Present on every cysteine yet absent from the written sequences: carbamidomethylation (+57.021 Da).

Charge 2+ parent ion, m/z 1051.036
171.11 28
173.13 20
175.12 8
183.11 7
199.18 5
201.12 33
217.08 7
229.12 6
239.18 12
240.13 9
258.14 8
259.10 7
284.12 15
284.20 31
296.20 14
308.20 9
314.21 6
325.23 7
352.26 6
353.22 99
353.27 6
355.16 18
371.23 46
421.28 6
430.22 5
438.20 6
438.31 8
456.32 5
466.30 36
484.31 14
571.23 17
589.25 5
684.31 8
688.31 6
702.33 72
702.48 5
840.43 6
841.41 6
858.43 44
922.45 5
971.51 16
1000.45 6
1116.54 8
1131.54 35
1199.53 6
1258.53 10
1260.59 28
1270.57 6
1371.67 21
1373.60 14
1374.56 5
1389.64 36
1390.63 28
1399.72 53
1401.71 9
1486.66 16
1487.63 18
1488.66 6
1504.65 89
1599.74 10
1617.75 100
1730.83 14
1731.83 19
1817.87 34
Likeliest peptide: GIISILDEECLRPGEATDL, probability 90%
Mods: only the fixed ones
Molecular formula: C89H149N23O33S
Share of listed intensity explained: 81%
Measured neutral mass: 2100.057 Da
Peptide ends: one end was not made by the enzyme
Peak annotations: 171.11 -> b2; 173.13 -> int IS-CO; 183.11 -> int IS-H2O; 201.12 -> int IS; 217.08 -> int TD; 229.12 -> y2-H2O; 284.12 -> int PGE; 284.20 -> b3; 296.20 -> int IIS-H2O; 314.21 -> int IIS; 353.22 -> b4-H2O; 355.16 -> int PGEA; 371.23 -> b4; 430.22 -> int CLR; 456.32 -> a5; 466.30 -> b5-H2O; 484.31 -> b5; 571.23 -> int PGEATD; 684.31 -> y7-H2O; 702.33 -> y7; 840.43 -> y8-H2O; 841.41 -> y8-NH3; 858.43 -> y8; 971.51 -> y9; 1131.54 -> y10; 1260.59 -> y11; 1389.64 -> y12; 1399.72 -> b12; 1486.66 -> y13-H2O; 1487.63 -> y13-NH3; 1504.65 -> y13; 1599.74 -> y14-H2O; 1617.75 -> y14; 1730.83 -> y15; 1731.83 -> y15 13C; 1817.87 -> y16

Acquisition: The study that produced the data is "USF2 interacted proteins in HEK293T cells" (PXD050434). The sample was taken from Homo sapiens. Proteolysis: trypsin. Measured on Orbitrap Exploris 240 (HCD).